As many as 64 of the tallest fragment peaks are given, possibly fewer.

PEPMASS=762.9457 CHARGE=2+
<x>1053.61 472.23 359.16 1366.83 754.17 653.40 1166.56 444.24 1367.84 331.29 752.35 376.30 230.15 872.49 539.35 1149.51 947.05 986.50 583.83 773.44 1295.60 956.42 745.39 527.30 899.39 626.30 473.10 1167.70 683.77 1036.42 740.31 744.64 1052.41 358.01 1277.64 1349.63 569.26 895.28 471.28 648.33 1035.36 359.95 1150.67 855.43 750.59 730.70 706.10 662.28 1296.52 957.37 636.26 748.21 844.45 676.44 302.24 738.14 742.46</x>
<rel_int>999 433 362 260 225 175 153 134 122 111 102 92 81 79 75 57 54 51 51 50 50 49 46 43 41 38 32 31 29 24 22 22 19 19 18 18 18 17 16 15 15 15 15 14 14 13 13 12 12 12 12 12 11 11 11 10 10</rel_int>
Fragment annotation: {"y1 +K[TMT6plex]": 376.30, "y2 +Y": 539.35, "y3 +N": 653.40, "y4 +V": 752.35, "y5 +F": 899.39, "y6 +G": 956.42, "y7 +P": 1053.61, "y7 2+": 527.30, "y8 +L": 1166.56, "y8 2+": 583.83, "b1 +[TMT6plex]-E": 359.16, "b2 +L": 472.23, "b4 +PG": 626.30, "b5 +F": 773.44, "b6 +V": 872.49, "b7 +N": 986.50, "y7-NH3": 1036.42, "a1": 331.29, "a2": 444.24, "a5": 745.39, "parent-H2O 2+": 754.17, "b2 iso1": 473.10, "y6 iso1": 957.37, "y8 iso1": 1167.70}
Proposed peptides:
1. [TMT6plex]-ELPGFVNYK[TMT6plex] 99%
Formula: C67[13C]8H115N13[15N]2O18
Theoretical neutral mass: 1523.8754 Da
Precursor error: +1.0 ppm
Explained intensity: 77%
Protein: Interferon-induced GTP-binding protein Mx2 (Mx2, Q9WVP9)
Protein positions: 437-445
Measured neutral mass: 1523.877 Da
Stretches of unproven order: none

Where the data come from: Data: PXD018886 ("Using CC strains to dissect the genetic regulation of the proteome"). In terms of species, the sample is from Mus musculus. Liver lysed in urea/EPPS, reduced, alkylated, Lys-C/trypsin digested, TMT11plex labelled with pooled reference channel, basic pH reversed-phase fractionation (12 of 24 fractions), nanoLC on Accucore C18, Orbitrap Fusion Lumos SPS-MS3. Conditions of this sample: material: liver; strain: Collaborative Cross inbred strains (mixed); mixed: 10 Collaborative Cross mice of both sexes plus pooled reference channel. Proteins were digested with trypsin. Mass spectrometer: Orbitrap Fusion Lumos. Fragmentation method: CID. Low-resolution MS/MS; allow 0.5 m/z on fragment masses.